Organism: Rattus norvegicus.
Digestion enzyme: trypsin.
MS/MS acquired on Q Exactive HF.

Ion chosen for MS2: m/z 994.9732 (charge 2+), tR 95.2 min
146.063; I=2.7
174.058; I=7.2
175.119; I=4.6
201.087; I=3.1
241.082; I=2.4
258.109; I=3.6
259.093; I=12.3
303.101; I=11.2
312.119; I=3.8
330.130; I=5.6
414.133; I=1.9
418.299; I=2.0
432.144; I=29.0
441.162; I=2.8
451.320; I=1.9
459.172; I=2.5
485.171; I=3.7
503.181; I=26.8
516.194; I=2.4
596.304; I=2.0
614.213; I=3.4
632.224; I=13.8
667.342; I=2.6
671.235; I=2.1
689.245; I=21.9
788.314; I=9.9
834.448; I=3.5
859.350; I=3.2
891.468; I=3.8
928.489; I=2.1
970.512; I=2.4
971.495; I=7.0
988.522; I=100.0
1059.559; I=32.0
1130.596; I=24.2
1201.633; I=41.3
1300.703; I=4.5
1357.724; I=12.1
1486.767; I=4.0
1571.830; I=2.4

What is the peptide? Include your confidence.
(+42.01)-MEEAEGVAAAPGPSSGLAFR, secure, 99%

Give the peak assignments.
146.063: a(1) | 174.058: b(1) | 175.119: y(1) | 201.087: internal EA | 241.082: internal EE-H2O | 258.109: internal AEG | 259.093: internal EE | 303.101: b(2) | 312.119: internal EEA-H2O | 330.130: internal EEA | 414.133: b(3)-H2O | 432.144: b(3) | 459.172: internal EEAE | 485.171: b(4)-H2O | 503.181: b(4) | 614.213: b(5)-H2O | 632.224: b(5) | 671.235: b(6)-H2O | 689.245: b(6) | 788.314: b(7) | 834.448: y(8) | 859.350: b(8) | 891.468: y(9) | 970.512: y(10)-H2O | 971.495: y(10)-NH3 | 988.522: y(10) | 1059.559: y(11) | 1130.596: y(12) | 1201.633: y(13) | 1300.703: y(14) | 1357.724: y(15) | 1486.767: y(16)

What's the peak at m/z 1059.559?
Assignment for m/z 1059.559: y(11), i.e. the last 11 residues (APGPSSGLAFR), charge 1+.

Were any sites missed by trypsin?
There are none.